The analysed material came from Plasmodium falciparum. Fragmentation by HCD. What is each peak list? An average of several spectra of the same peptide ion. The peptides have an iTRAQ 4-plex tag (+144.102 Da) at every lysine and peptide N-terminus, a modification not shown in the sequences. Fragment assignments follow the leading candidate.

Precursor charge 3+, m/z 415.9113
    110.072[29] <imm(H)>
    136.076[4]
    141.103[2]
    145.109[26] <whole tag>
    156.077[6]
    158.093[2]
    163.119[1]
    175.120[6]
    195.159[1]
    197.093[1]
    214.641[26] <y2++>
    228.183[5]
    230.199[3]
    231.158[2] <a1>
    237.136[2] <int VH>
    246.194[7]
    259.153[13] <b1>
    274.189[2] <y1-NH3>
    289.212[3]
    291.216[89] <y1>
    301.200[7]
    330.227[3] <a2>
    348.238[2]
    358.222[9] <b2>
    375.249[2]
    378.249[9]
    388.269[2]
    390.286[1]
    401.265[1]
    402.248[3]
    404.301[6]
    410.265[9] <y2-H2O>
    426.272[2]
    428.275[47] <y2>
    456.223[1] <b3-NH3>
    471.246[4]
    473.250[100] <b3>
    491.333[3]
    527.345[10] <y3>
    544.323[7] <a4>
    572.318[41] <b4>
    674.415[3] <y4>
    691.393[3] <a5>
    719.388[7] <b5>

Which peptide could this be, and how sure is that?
{"NVDVFVHK": "99%"}